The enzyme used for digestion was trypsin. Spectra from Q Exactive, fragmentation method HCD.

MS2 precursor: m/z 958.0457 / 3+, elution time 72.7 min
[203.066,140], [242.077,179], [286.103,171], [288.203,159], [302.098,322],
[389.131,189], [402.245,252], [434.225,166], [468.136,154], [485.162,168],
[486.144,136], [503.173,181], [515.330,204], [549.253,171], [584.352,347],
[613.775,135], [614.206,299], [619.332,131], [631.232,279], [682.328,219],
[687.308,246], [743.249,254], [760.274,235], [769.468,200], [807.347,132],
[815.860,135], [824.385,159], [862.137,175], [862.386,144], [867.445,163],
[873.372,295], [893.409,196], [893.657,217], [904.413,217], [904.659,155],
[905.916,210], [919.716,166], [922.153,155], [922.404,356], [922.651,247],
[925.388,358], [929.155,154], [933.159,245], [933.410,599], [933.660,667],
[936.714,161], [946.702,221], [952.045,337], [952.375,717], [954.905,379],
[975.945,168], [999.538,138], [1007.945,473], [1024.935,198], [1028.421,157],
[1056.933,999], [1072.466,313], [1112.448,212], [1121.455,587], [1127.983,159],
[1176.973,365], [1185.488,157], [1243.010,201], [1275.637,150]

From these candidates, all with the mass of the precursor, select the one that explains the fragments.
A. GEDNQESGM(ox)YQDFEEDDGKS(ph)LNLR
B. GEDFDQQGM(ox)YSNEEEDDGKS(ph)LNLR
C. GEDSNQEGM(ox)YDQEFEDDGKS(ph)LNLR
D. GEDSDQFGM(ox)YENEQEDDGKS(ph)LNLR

GEDSNQEGM(ox)YDQEFEDDGKS(ph)LNLR, candidate C.

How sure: 99%
Annotation: int(DS) at 203.066 | y2 at 288.203 | b3 at 302.098 | b4 at 389.131 | y3 at 402.245 | y7^2 at 434.225 | b5-H2O at 485.162 | b5-NH3 at 486.144 | b5 at 503.173 | y4 at 515.330 | y9^2 at 549.253 | y5-H3PO4 at 584.352 | y10^2 at 613.775 | b6-NH3 at 614.206 | b6 at 631.232 | y5 at 682.328 | y11^2 at 687.308 | b7-NH3 at 743.249 | b7 at 760.274 | y7-H3PO4 at 769.468 | y13-NH3^2 at 807.347 | y13^2 at 815.860 | y14-H3PO4^2 at 824.385 | y7 at 867.445 | y14^2 at 873.372 | y15-H3PO4^2 at 905.916 | parent-H3PO4^3 at 925.388 | parent-CH4SO^3 at 936.714 | parent-H2O^3 at 952.045 | parent-NH3^3 at 952.375 | y15^2 at 954.905 | y17-H3PO4^2 at 1007.945 | y17-CH4SO^2 at 1024.935 | y16^2 at 1028.421 | y17^2 at 1056.933 | y18-H3PO4^2 at 1072.466 | y18-H2O^2 at 1112.448 | y18^2 at 1121.455 | y19-NH3^2 at 1176.973 | y19^2 at 1185.488 | y11-H3PO4 at 1275.637